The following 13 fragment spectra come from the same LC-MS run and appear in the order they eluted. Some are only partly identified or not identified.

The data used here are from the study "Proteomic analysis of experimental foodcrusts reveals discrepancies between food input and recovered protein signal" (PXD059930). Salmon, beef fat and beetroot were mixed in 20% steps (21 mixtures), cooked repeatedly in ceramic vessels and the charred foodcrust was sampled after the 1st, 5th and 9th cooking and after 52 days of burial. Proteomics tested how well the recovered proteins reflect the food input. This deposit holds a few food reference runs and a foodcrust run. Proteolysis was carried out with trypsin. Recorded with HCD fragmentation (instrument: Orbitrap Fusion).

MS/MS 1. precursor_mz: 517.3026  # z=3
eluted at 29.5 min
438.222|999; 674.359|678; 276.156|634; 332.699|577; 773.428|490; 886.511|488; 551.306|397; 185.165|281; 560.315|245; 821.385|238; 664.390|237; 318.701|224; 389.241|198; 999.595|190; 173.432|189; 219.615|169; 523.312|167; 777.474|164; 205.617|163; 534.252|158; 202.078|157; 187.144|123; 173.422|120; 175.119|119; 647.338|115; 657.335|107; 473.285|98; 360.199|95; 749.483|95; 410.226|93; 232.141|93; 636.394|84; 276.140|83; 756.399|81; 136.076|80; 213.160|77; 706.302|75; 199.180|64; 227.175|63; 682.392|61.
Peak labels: y1+ +R 175.119 | y2+ +G 232.141 | y3+ +Q 360.199 | y4+ +I 473.285 | y5+ +S 560.315 | y6+ +N 674.359 | y7+ +V 773.428 | y8+ +L 886.511 | y9+ +L 999.595 | b4+ 438.222 | b4++ 219.615 | b5+ +I 551.306 | b5++ 276.156 | b6+ +L 664.390 | b6++ 332.699 | b7+ +L 777.474 | b7++ 389.241 | y6-NH3+ 657.335 | y7-NH3+ 756.399 | a4+ 410.226 | a5+ 523.312 | a6+ 636.394 | a7+ 749.483 | LV-CO internal 185.165 | IL-CO internal 199.180 | LV internal 213.160 | IL internal 227.175
Assignment: RSGHILLVNSIQGR
Certainty: confident
Molecular formula: C66H116N24O19; Precursor mass error: +0.7 ppm; Bond coverage: 10 of 13; Order not fixed by the main ion series: R1-H4

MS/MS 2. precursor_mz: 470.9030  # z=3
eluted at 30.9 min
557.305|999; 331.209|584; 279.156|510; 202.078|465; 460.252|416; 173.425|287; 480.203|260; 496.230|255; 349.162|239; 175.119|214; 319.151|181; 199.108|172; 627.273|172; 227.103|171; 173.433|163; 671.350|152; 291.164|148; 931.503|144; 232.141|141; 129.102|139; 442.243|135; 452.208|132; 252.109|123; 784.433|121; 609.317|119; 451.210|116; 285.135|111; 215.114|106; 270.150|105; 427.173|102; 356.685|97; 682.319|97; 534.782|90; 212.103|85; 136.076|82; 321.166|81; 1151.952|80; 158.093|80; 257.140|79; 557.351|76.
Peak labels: y1+ +R 175.119 | y2+ +G 232.141 | y3+ +V 331.209 | y4+ +E 460.252 | y5+ +P 557.305 | y5++ 279.156 | y6+ +N 671.350 | y7+ +L 784.433 | y8+ +F 931.503 | y9++ +H 534.782 | b4+ 480.203 | b5+ +F 627.273 | y1-NH3+ 158.093 | y2-NH3+ 215.114 | y4-H2O+ 442.243 | y5-H2O++ 270.150 | a4+ 452.208 | PE-CO internal 199.108 | PN internal 212.103 | PE internal 227.103 | NH internal 252.109 | HF-CO internal 257.140 | HF internal 285.135 | PNH internal 349.162 | PNHF internal 496.230 | PNHFL internal 609.317
Assignment: MPNHFLNPEVGR
Certainty: confident
Molecular formula: C62H95N19O17S; Precursor mass error: -0.2 ppm; Bond coverage: 9 of 11; Order not fixed by the main ion series: M1-N3

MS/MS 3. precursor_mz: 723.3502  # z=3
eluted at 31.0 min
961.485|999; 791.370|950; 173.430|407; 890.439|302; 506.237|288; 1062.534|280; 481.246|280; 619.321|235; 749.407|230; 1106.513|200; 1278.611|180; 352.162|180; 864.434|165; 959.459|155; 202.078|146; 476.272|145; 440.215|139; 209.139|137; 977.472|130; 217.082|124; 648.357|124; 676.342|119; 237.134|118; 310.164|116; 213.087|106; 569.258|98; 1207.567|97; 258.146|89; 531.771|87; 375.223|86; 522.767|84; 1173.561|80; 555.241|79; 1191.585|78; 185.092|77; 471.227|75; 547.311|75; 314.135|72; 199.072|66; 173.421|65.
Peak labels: y3+ +VEK 375.223 | y4+ +T 476.272 | y5+ +A 547.311 | y6+ +T 648.357 | y7+ +T 749.407 | y8+ +D 864.434 | y9+ +P 961.485 | y9++ 481.246 | y10+ +T 1062.534 | y10++ 531.771 | y11+ +E 1191.585 | y12+ +S 1278.611 | b2+ +HV 237.134 | b3+ +D 352.162 | b5+ +PG 506.237 | b6+ +L 619.321 | b6++ 310.164 | b7+ +G 676.342 | b8+ +D 791.370 | b9+ +V 890.439 | b10+ +S 977.472 | b11+ +E 1106.513 | b12+ +T 1207.567 | y2-H2O+ 258.146 | y10-H2O++ 522.767 | y11-H2O+ 1173.561 | b10-H2O+ 959.459 | a2+ 209.139 | DP-CO internal 185.092 | SE-H2O internal 199.072 | DP internal 213.087 | SE internal 217.082 | TPD internal 314.135 | PGLGD internal 440.215
Assignment: HVDPGLGDVSETPDTTATVEK
Certainty: confident
Molecular formula: C91H146N24O37; Precursor mass error: +0.3 ppm; Bond coverage: 16 of 20; Order not fixed by the main ion series: H1-V2, P4-G5, V19-K21

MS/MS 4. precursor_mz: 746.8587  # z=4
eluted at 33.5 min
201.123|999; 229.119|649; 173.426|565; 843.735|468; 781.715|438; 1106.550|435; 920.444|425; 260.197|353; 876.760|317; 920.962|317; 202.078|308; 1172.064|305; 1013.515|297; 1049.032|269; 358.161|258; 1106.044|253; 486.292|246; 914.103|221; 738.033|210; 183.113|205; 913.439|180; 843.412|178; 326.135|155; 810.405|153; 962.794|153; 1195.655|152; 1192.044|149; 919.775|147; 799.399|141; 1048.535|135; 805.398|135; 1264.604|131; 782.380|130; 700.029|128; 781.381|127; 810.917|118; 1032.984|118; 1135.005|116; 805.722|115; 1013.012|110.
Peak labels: y2+ +LK 260.197 | y4+ +PE 486.292 | y9+ 1195.655 | y13++ 810.405 | y15++ +GY 920.444 | y17++ +GK 1013.012 | y18++ +A 1048.535 | y19++ +D 1106.044 | y20+++ +M 781.381 | y22++ +DA 1264.604 | y22+++ 843.412 | b2+ +VE 229.119 | b3+ +E 358.161 | a2+ 201.123 | y18++ isotope 1049.032 | y19++ isotope 1106.550
Assignment: VEEVDAMDAGKGYHASEYYNRIPELK
Certainty: fairly confident
Molecular formula: C131H198N34O44S; Precursor mass error: +1.2 ppm; Bond coverage: 12 of 25; Order not fixed by the main ion series: V1-E2, D5-A6, G10-K11, G12-Y13, H14-E17, Y18-I22, P23-E24, L25-K26

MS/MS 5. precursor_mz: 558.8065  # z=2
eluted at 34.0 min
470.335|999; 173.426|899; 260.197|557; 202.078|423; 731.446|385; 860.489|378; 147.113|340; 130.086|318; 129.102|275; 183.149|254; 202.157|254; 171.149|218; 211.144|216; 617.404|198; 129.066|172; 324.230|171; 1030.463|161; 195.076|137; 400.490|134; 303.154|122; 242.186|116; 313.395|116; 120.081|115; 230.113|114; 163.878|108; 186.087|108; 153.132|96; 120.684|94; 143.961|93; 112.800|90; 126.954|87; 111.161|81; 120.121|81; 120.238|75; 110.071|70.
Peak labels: y1+ +K 147.113 | y2+ +L 260.197 | y4+ +PI 470.335 | y5+ +F 617.404 | y6+ +N 731.446 | y7+ +E 860.489 | b2+ +AG 129.066 | y1-H2O+ 129.102 | y1-NH3+ 130.086 | y2-H2O+ 242.186 | PI-CO internal 183.149 | GQ internal 186.087 | PI internal 211.144 | PIL internal 324.230 | imm F 120.081
Assignment: AGQENFPILK
Certainty: confident
Molecular formula: C51H81N13O15; Precursor mass error: +0.8 ppm; Bond coverage: 7 of 9; Order not fixed by the main ion series: A1-G2, P7-I8

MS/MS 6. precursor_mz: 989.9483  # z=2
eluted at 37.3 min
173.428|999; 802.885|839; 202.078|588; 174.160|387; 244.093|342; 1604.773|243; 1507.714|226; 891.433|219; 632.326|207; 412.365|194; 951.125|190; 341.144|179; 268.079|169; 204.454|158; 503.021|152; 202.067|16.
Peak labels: y6+ 632.326 | y8+ +QM 891.433 | y13+ 1507.714 | y14+ +P 1604.773 | y14++ 802.885 | b3+ +AGD 244.093 | PQD internal 341.144
Assignment: AGDMPPQDIYQMSPSDVK
Certainty: fairly confident
Molecular formula: C84H131N21O30S2; Precursor mass error: +0.4 ppm; Bond coverage: 5 of 17; Order not fixed by the main ion series: A1-D3, P6-Y10, Q11-M12, S13-K18

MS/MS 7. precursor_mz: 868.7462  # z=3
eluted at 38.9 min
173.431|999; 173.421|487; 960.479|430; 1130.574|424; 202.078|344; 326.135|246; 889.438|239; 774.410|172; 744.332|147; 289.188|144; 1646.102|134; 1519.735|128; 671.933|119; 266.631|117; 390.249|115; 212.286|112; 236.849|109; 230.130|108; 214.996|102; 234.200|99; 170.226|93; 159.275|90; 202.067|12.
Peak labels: y3+ +AAK 289.188 | y8+ 774.410 | y9+ +D 889.438 | y10+ +A 960.479 | y12+ +GL 1130.574 | y16+ 1519.735 | b3+ +(ac)-ADP 326.135
Assignment: (ac)-ADPMTQSAQISSSQGLADGQNSVAAK
Certainty: fairly confident
Molecular formula: C105H174N32O43S; Precursor mass error: +1.3 ppm; Bond coverage: 7 of 25; Order not fixed by the main ion series: A1-P3, M4-I10, S11-Q14, G15-L16, G19-V23, A24-K26

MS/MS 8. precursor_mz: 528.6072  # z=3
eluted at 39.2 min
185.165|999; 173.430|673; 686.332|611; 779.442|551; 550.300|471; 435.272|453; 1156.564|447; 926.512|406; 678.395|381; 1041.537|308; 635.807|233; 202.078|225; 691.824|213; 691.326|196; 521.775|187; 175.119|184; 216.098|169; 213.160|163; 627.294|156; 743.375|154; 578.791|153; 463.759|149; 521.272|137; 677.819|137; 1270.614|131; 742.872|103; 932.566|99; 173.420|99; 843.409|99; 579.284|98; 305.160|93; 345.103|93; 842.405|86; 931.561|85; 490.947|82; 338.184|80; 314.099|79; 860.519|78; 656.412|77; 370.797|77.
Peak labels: y1+ +R 175.119 | y3+ +LF 435.272 | y4+ +D 550.300 | y5+ +K 678.395 | y6+ +T 779.442 | y7+ +F 926.512 | y7++ 463.759 | y8+ +D 1041.537 | y8++ 521.272 | y9+ +D 1156.564 | y9++ 578.791 | y10+ +N 1270.614 | y10++ 635.807 | y11++ +T 686.332 | y12++ +L 742.872 | b2+ +VL 213.160 | y2-NH3+ 305.160 | y10-NH3++ 627.294 | y11-NH3++ 677.819 | a2+ 185.165 | TN internal 216.098 | NDD internal 345.103 | y12++ isotope 743.375
Assignment: VLTNDDFTKDLFR
Certainty: confident
Molecular formula: C71H110N18O23; Precursor mass error: +0.4 ppm; Bond coverage: 11 of 12; Order not fixed by the main ion series: L11-F12

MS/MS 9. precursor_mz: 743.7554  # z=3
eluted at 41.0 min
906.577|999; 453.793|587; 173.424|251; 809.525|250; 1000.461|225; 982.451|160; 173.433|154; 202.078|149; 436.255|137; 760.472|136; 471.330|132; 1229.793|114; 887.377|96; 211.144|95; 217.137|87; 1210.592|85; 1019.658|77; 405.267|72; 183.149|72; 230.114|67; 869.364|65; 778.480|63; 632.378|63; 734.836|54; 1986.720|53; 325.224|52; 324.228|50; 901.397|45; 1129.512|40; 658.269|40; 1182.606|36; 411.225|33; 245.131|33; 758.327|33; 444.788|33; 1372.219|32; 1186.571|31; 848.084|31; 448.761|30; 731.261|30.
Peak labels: y4+ 471.330 | y7+ +PIQ 809.525 | y7++ 405.267 | y8+ +P 906.577 | y8++ 453.793 | y9+ +L 1019.658 | y11+ +PL 1229.793 | b3+ +AGT 230.114 | b8+ 758.327 | b9+ +E 887.377 | b10+ +L 1000.461 | b12+ +PL 1210.592 | b9-H2O+ 869.364 | b10-H2O+ 982.451 | a12+ 1182.606 | LP-CO internal 183.149 | LP internal 211.144 | LPL internal 324.228 | PVK internal 325.224 | PPIQ internal 436.255 | PPIQPV internal 632.378
Assignment: AGTLDGQDELPLLPPIQPVKK
Certainty: fairly confident
Molecular formula: C101H169N25O31; Precursor mass error: +1.2 ppm; Bond coverage: 8 of 20; Order not fixed by the main ion series: A1-T3, L4-D8, P11-L12, P15-Q17, P18-K21

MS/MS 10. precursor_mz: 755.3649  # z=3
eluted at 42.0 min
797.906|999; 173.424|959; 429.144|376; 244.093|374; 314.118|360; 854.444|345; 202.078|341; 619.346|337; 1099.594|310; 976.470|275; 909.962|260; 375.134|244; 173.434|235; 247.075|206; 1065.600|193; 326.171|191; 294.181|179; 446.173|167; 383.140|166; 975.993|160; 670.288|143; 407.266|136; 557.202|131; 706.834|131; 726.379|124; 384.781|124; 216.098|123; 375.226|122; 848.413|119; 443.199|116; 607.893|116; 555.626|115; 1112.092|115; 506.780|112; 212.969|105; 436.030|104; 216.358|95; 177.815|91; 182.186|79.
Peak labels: y2+ +FK 294.181 | y3+ +L 407.266 | y5+ +PD 619.346 | y8++ +HKQ 506.780 | y9+ +S 1099.594 | y14++ 797.906 | y15++ +I 854.444 | y17++ +DQ 975.993 | b3+ +(pyro)-QAM 314.118 | b4+ +D 429.144 | b5+ +Q 557.202 | b6+ +I 670.288 | y16-NH3++ 909.962 | DQ-CO internal 216.098 | DQ internal 244.093 | MD internal 247.075 | PDL internal 326.171 | MDQ internal 375.134 | AMDQ internal 446.173
Assignment: (pyro)-QAMDQISGGFFSHKQPDLFK
Certainty: fairly confident
Molecular formula: C103H150N26O30S; Precursor mass error: -0.1 ppm; Bond coverage: 9 of 19; Order not fixed by the main ion series: Q1-M3, S7-F11, H13-Q15, P16-D17, F19-K20

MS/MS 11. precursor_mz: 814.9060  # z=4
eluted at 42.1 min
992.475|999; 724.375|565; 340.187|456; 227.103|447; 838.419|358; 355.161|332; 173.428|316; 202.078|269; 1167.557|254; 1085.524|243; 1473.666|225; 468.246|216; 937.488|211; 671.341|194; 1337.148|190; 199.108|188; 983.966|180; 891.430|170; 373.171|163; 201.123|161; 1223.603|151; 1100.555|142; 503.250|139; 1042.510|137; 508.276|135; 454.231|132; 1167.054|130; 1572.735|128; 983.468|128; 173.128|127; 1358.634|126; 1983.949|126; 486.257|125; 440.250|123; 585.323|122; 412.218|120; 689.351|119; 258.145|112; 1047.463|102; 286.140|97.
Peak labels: y6+ 724.375 | y7+ +N 838.419 | y8+ +V 937.488 | y9+ +Y 1100.555 | y11+ +EE 1358.634 | y12+ +D 1473.666 | y13+ +V 1572.735 | y17+ 1983.949 | y17++ 992.475 | y19++ +SV 1085.524 | y20++ +Y 1167.054 | y21++ +L 1223.603 | y23+++ +PE 891.430 | b3+ +DGL 286.140 | b4+ +S 373.171 | b5+ +L 486.257 | b6+ +V 585.323 | y17-H2O++ 983.468 | y17-NH3++ 983.966 | b4-H2O+ 355.161 | b5-H2O+ 468.246 | a3+ 258.145 | LS-CO internal 173.128 | PE-CO internal 199.108 | LS internal 201.123 | PE internal 227.103 | PEL internal 340.187 | PADK internal 412.218 | PELY internal 503.250 | PELYSV internal 689.351 | y20++ isotope 1167.557
Assignment: DGLSLVPELYSVPADKVDEEYVNPHSVER
Certainty: confident
Molecular formula: C144H222N36O50; Precursor mass error: +0.4 ppm; Bond coverage: 15 of 28; Order not fixed by the main ion series: D1-L3, P7-E8, S11-V12, P13-K16, P24-R29

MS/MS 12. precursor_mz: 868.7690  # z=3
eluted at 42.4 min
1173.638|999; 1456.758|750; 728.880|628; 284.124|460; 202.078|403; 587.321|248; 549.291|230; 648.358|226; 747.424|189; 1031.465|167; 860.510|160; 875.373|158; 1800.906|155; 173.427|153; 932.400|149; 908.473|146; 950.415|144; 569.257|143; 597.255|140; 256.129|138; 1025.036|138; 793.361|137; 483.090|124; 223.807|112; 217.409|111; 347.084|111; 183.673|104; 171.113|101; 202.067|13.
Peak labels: y5+ 549.291 | y6+ +V 648.358 | y7+ +V 747.424 | y8+ +L 860.510 | y11+ +PTD 1173.638 | y11++ 587.321 | y14+ +PGE 1456.758 | y14++ 728.880 | b9+ 950.415 | b8-H2O+ 875.373 | b9-H2O+ 932.400 | b10-H2O+ 1031.465 | PGE internal 284.124 | PGEPTD internal 597.255
Assignment: FTEEDATVGVVPGEPTDLVVTEATK
Certainty: fairly confident
Molecular formula: C114H182N26O43; Precursor mass error: -0.1 ppm; Bond coverage: 7 of 24; Order not fixed by the main ion series: F1-G9, P12-E14, P15-D17, T21-K25

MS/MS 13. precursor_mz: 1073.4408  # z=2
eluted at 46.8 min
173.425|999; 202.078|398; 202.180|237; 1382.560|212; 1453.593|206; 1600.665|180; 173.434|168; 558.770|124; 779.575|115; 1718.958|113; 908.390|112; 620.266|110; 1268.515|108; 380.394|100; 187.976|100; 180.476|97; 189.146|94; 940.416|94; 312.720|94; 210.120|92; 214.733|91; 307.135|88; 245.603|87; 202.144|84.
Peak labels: y10+ 1268.515 | y11+ +N 1382.560 | y12+ +A 1453.593 | y13+ +F 1600.665
Assignment: EGPDFFANDETLMEDMER
Certainty: tentative